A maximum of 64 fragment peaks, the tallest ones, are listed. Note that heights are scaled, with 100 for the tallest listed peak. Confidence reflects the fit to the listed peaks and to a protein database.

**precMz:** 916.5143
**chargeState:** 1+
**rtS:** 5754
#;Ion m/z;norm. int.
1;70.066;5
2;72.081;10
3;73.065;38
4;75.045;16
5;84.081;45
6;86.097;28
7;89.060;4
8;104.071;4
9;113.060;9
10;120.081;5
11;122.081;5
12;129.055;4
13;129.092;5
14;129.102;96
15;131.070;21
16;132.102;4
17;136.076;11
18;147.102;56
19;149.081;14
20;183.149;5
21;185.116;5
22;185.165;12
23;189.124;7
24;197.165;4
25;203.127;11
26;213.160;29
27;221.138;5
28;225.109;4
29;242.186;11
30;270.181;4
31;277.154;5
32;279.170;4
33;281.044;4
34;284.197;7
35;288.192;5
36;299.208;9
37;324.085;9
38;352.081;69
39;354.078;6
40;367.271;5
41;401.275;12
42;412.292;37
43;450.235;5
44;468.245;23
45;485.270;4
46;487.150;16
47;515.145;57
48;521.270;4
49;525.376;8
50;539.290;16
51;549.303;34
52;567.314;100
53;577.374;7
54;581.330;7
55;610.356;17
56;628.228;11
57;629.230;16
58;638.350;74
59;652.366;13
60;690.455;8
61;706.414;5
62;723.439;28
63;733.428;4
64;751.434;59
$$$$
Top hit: [-17.0265]-QDIKVAIF
Certainty: 0.99
Elemental formula: C44H69N9O12
Error: +0.5 ppm
Share of listed intensity explained: 43%
Bonds covered: 6 of 7
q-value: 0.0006
Protein match: Transcription intermediary factor 1-alpha (TRIM24, O15164)
Species: Homo sapiens
Neutral mass: 915.507 Da
Order not fixed by the main ion series: Q1-D2
Assigned peaks: [(72.081, "imm V"), (84.081, "imm K-NH3"), (86.097, "imm L/I"), (120.081, "imm F"), (279.170, "y_2"), (284.197, "internal-VAI"), (299.208, "internal-KVA"), (412.292, "internal-IKVA"), (450.235, "b_4-H2O"), (468.245, "b_4"), (549.303, "b_5-H2O"), (567.314, "b_5"), (577.374, "y_5"), (610.356, "a_6"), (638.350, "b_6"), (690.455, "y_6"), (723.439, "a_7"), (733.428, "b_7-H2O"), (751.434, "b_7")]

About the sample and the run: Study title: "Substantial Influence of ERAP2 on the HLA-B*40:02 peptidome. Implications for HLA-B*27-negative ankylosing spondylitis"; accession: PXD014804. Organism: Homo sapiens. Conditions of this sample: strain: HMy2.C1R transfected with HLA-B*40:02; material: B lymphoblastoid cells; extract: HLA class I-bound peptides (W6/32 immunoaffinity, acid elution). These are peptides measured without any protease digest. Mass spectrometer: Q Exactive. Fragmentation method: HCD.